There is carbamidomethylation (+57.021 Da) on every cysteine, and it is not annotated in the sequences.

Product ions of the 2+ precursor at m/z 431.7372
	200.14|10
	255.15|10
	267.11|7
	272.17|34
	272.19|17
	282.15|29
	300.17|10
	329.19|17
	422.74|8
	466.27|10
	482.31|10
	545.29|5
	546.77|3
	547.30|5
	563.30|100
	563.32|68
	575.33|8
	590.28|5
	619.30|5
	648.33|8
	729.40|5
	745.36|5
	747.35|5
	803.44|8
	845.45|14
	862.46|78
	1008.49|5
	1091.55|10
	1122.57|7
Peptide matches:
#1 WIPHGPR	0.80
Fragment ions: 272.17 [y2]; 329.19 [y3]; 563.30 [y5]; 282.15 [y5++]; 300.17 [b2]; 422.74 [precursor-H2O++]; 862.46 [precursor]

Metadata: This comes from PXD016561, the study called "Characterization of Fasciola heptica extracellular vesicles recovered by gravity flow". The sample was obtained from Fasciola hepatica. The study characterises the protein cargo of extracellular vesicles released in vitro by adult Fasciola hepatica and isolated by a gravity flow dialysis method, comparing it with vesicles from differential centrifugation, and tests their immunomodulatory effects on murine dendritic cells. The deposited data are a shotgun proteomics identification of the gravity-flow vesicles. Digestion of the proteins employed trypsin.